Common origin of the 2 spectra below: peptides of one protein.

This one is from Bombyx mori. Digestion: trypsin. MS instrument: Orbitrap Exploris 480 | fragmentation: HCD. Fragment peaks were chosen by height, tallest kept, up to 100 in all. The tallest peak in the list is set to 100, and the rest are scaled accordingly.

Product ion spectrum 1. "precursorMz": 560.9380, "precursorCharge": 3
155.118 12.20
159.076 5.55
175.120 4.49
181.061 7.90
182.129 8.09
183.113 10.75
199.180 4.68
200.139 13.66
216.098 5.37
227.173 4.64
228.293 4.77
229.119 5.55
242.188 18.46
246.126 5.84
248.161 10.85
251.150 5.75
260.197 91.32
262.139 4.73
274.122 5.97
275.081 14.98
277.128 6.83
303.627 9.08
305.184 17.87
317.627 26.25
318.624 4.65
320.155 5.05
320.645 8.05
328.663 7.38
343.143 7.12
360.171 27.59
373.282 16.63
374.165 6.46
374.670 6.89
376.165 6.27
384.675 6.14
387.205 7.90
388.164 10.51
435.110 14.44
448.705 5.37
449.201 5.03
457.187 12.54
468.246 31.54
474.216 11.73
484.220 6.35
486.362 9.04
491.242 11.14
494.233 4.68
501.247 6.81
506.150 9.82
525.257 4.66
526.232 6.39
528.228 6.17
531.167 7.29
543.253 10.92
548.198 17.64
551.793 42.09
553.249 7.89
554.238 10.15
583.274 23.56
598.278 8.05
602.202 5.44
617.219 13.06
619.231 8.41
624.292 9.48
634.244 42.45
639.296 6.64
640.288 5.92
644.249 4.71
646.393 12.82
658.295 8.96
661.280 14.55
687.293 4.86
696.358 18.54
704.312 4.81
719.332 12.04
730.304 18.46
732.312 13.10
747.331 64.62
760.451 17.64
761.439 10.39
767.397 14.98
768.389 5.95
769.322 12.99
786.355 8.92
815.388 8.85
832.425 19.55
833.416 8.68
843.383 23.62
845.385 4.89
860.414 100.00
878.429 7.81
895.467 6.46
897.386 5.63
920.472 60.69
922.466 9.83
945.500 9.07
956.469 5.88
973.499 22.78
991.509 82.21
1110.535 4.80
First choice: QGTFHSQQALDYGTK
Probability correct: 0.99
Next best: none
Interpreted peaks:
248.161,y2 +TK
305.184,y3 +G
468.246,y4 +Y
583.274,y5 +D
696.358,y6 +L
767.397,y7 +A
1110.535,y10 +SQQ
658.295,b6
786.355,b7 +Q
878.429,y8-NH3
553.249,b5-H2O
554.238,b5-NH3
277.128,b5-H2O++
640.288,b6-H2O
320.645,b6-H2O++
769.322,b7-NH3
384.675,b7-H2O++
897.386,b8-NH3
448.705,b8-H2O++
449.201,b8-NH3++
484.220,b9-H2O++
598.278,b11-H2O++
Probably mixed in: KAC[Carbamidomethyl]NC[Carbamidomethyl]LLLK, 2+, precursor 560.31. Ions: b2 200.139, y2 260.197, b3 360.171, y3 373.282, b4 474.216, b5 634.244, y5 646.393, b6 747.331, b7 860.414, y7 920.472, b8 973.499, y8 991.509

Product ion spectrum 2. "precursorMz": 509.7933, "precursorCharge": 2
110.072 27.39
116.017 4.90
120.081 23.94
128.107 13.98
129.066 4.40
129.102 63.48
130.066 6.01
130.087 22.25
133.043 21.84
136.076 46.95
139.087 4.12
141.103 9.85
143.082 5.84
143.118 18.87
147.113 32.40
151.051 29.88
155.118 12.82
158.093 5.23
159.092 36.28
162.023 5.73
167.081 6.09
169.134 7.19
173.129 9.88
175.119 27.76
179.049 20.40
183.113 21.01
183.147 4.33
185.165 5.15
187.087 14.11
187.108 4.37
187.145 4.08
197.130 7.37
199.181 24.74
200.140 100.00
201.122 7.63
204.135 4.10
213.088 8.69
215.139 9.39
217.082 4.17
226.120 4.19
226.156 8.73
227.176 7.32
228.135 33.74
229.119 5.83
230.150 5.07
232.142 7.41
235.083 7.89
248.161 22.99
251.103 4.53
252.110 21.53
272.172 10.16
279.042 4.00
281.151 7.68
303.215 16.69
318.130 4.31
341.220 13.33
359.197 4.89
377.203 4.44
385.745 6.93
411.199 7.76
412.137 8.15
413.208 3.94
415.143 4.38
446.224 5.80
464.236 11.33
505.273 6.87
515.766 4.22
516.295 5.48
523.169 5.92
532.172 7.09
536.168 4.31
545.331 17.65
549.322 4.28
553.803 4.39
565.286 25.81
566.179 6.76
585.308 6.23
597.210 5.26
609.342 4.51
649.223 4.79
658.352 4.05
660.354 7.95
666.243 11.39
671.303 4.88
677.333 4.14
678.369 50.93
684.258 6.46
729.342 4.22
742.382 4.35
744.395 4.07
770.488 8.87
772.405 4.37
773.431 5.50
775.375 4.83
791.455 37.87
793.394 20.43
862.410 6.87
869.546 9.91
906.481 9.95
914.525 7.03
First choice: NLILTSETK
Probability correct: 0.99
Next best: none
Interpreted peaks:
147.113,y1 +K
248.161,y2 +T
377.203,y3 +E
464.236,y4 +S
565.286,y5 +T
678.369,y6 +L
791.455,y7 +I
228.135,b2 +NL
341.220,b3 +I
129.102,y1-H2O
130.087,y1-NH3
230.150,y2-H2O
359.197,y3-H2O
446.224,y4-H2O
660.354,y6-H2O
200.140,a2
318.130,int TSE

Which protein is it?
Succinate--CoA ligase [ADP/GDP-forming] subunit alpha, mitochondrial (101739881, A0A8R2HNR7).

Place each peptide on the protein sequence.
NLILTSETK (34-42), QGTFHSQQALDYGTK (52-66).

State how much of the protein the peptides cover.
Sequence coverage is 7% (24 of 334 residues).